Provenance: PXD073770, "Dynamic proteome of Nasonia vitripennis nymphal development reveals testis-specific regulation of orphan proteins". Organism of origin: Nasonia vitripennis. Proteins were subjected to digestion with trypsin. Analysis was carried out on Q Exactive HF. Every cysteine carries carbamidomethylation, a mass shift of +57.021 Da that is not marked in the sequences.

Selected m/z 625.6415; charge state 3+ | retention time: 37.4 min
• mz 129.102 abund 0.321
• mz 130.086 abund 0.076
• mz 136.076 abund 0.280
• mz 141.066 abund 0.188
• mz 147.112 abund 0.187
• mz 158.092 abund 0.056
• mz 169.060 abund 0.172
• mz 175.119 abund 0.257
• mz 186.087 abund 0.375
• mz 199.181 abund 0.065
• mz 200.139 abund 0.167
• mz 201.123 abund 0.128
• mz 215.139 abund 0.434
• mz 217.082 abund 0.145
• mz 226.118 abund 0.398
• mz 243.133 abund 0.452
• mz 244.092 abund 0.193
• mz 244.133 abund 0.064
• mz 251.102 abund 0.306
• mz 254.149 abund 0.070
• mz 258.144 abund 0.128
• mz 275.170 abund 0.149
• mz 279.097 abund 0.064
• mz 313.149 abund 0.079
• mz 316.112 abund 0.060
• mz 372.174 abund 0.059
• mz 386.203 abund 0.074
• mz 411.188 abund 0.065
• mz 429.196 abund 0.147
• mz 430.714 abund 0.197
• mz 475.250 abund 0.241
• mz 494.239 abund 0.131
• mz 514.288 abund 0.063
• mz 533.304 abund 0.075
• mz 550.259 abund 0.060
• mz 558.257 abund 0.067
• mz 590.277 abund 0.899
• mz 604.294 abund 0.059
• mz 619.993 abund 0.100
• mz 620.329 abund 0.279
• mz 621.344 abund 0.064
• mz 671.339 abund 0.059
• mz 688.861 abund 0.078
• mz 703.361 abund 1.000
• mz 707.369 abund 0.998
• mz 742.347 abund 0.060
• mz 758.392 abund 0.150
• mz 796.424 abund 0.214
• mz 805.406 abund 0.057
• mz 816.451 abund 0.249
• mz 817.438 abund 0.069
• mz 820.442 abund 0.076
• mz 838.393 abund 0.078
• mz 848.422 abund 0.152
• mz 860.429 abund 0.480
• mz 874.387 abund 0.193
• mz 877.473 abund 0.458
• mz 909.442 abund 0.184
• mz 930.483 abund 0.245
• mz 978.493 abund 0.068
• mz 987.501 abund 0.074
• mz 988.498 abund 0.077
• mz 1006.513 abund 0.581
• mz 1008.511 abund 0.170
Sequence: ANPQSTTSSANLIDAEQK [secure, 99%]
Modified residues: none
Explained intensity: 34%
Measured neutral mass: 1873.903 Da
Peaks accounted for: 129.102: y1-H2O, 130.086: y1-NH3, 147.112: y1, 158.092: a2, 169.060: b2-NH3, 186.087: b2, 258.144: y2-NH3, 275.170: y2, 313.149: int. PQS, 316.112: int. DAE, 386.203: y3-H2O, 475.250: y4, 590.277: y5, 703.361: y6, 816.451: y7, 874.387: b9, 930.483: y8
Further peaks fit a co-eluting peptide: LEEGISSSSALR/2 at m/z 624.83, with 175.119: y1, 243.133: b2, 372.174: b3, 429.196: b4, 533.304: y5, 707.369: y7, 877.473: y9, 1006.513: y10